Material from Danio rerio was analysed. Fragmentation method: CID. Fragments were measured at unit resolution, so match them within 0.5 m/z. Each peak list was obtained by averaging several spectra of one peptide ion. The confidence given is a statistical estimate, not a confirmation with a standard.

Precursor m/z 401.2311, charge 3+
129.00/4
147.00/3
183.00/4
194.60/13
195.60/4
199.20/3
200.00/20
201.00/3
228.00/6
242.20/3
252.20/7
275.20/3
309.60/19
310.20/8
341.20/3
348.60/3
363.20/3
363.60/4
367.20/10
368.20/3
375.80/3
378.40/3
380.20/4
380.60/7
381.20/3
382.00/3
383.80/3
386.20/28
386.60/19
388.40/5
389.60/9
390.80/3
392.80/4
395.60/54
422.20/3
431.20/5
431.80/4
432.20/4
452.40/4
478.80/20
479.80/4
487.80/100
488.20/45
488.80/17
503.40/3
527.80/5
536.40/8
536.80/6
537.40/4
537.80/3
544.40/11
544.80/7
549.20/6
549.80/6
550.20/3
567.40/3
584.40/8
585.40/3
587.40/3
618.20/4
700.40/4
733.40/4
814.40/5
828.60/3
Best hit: NLLKDDDIKK
Estimated confidence: confident, 99%
Also possible: n/a
Modified residues: none
Elemental formula: C52H92N14O18
Calculated monoisotopic mass: 1200.6714 Da
Matched intensity: 50%
Protein match: Parvalbumin-7 (pvalb7, Q804W2)
Taxon: Danio rerio
Residues whose order the peaks leave open: L3-K4
Fragment matches:
129.00/4 [?]
147.00/3 [y1]
183.00/4 [?]
194.60/13 [y3(2+)]
195.60/4 [?]
199.20/3 [?]
200.00/20 [a2]
201.00/3 [?]
228.00/6 [b2]
242.20/3 [?]
252.20/7 [?]
275.20/3 [y2]
309.60/19 [y5(2+)]
310.20/8 [?]
341.20/3 [?]
348.60/3 [?]
363.20/3 [?]
363.60/4 [?]
367.20/10 [y6(2+)]
368.20/3 [?]
375.80/3 [?]
378.40/3 [?]
380.20/4 [?]
380.60/7 [?]
381.20/3 [?]
382.00/3 [?]
383.80/3 [?]
386.20/28 [?]
386.60/19 [?]
388.40/5 [y3]
389.60/9 [?]
390.80/3 [?]
392.80/4 [?]
395.60/54 [prec-H2O(3+)]
422.20/3 [?]
431.20/5 [?]
431.80/4 [?]
432.20/4 [?]
452.40/4 [?]
478.80/20 [y8-H2O(2+)]
479.80/4 [?]
487.80/100 [y8(2+)]
488.20/45 [?]
488.80/17 [?]
503.40/3 [y4]
527.80/5 [?]
536.40/8 [?]
536.80/6 [?]
537.40/4 [?]
537.80/3 [?]
544.40/11 [y9(2+)]
544.80/7 [?]
549.20/6 [?]
549.80/6 [?]
550.20/3 [?]
567.40/3 [?]
584.40/8 [b5]
585.40/3 [b5 isotope]
587.40/3 [?]
618.20/4 [?]
700.40/4 [?]
733.40/4 [y6]
814.40/5 [b7]
828.60/3 [?]